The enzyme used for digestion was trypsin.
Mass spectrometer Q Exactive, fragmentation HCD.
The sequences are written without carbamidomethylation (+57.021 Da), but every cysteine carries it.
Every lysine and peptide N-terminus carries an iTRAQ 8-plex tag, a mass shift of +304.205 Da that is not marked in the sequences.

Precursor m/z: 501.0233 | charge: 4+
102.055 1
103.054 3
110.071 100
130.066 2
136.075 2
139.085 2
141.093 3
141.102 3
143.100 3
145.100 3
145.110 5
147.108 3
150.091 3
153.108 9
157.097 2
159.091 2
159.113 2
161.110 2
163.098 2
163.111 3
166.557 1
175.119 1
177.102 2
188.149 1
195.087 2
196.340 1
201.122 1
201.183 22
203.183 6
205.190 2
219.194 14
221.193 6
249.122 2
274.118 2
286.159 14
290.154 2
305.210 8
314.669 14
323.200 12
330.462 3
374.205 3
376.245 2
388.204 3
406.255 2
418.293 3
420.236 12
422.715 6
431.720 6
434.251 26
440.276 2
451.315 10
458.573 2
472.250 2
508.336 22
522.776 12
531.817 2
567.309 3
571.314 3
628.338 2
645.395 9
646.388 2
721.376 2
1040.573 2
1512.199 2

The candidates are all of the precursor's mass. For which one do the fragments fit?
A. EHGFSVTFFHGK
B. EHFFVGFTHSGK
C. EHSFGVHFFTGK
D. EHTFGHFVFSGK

Answer: A
b and y ions with a match: 12 for A, 5 for B, 7 for C and 5 for D.

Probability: 99%
Interpreted peaks: 102.055 -> imm E, 110.071 -> imm H, 195.087 -> internal HG, 201.122 -> internal VT, 249.122 -> internal TF, 286.159 -> b(2)^2, 305.210 -> whole tag, 314.669 -> b(3)^2, 323.200 -> y(3)^2, 388.204 -> b(4)^2, 406.255 -> a(1), 422.715 -> b(5)-H2O^2, 431.720 -> b(5)^2, 434.251 -> b(1), 451.315 -> y(1), 472.250 -> b(6)-H2O^2, 508.336 -> y(2), 522.776 -> b(7)-H2O^2, 571.314 -> b(2), 628.338 -> b(3), 645.395 -> y(3), 1040.573 -> y(6)